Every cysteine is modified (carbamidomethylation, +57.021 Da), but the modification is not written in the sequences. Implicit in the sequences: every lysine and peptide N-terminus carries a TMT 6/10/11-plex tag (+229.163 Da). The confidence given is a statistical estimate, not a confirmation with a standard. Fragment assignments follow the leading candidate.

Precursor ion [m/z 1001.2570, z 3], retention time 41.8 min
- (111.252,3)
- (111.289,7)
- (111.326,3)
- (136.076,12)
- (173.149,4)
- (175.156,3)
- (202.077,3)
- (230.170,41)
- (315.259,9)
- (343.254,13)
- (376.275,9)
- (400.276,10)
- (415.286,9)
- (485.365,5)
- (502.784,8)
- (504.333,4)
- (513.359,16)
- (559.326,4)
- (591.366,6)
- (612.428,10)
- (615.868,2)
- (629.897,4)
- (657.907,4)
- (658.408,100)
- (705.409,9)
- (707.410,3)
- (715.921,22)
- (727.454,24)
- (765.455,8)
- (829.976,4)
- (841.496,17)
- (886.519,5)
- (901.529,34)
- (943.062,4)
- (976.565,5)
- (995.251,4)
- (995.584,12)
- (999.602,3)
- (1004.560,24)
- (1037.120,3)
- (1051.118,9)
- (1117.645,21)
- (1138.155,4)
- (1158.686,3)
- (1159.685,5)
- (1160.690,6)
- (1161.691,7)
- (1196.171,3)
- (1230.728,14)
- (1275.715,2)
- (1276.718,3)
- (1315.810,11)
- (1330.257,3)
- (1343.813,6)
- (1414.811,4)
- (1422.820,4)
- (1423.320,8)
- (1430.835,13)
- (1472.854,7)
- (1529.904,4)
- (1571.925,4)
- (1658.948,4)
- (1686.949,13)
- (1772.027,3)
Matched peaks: 658.41 y(8)^2 | 230.17 whole tag | 901.53 y(6) | 1004.56 b(7) | 727.45 b(5) | 715.92 y(9)^2 | 1117.65 b(8) | 841.50 b(6) | 513.36 b(3) | 1230.73 b(9) | 1430.84 y(9) | 1686.95 b(13) | 343.25 b(1) | 136.08 immonium Y | 995.58 precursor-NH3^3 | 1315.81 y(8) | 612.43 b(4) | 400.28 b(2) | 315.26 a(1) | 705.41 y(4) | 376.28 y(1) | 1051.12 b(15)^2 | 415.29 internal-GK | 765.46 y(10)^2 | 1472.85 b(11) | 1343.81 b(10) | 591.37 y(3) | 485.37 a(3) | 886.52 y(12)^2 | 976.57 a(7) | 829.98 y(11)^2 | 1529.90 y(10) | 995.25 precursor-H2O^3 | 943.06 y(13)^2 | 629.90 y(7)^2 | 1571.93 b(12) | 504.33 y(2) | 1658.95 y(11) | 1138.16 y(16)^2 | 707.41 y(9)-NH3^2 | 1330.26 y(20)^2 | 1772.03 y(12) | 999.60 y(14)^2
Best candidate: IGIVDNYIIIEVN[Deamidated]GKPVNSQK
P(correct): 99%
PTMs: deamidation on N13
Calculated monoisotopic mass: 3000.7468 Da
Precursor mass error: +0.8 ppm
Matched intensity: 86%
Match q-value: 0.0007
Protein match: PDZ domain-containing protein (EU348_12490, A0A411DNM0)
Location: 456-476
Observed mass: 3000.749 Da
Residues whose order the peaks leave open: P16-V17

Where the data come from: The specimen is from Chryseobacterium sp. P567. Conditions of this sample: strain: WX1; material: cells; time: 24 h; medium: doxycycline degradation medium. The sample was digested using trypsin. Spectra were recorded on Orbitrap Exploris 480 using HCD fragmentation.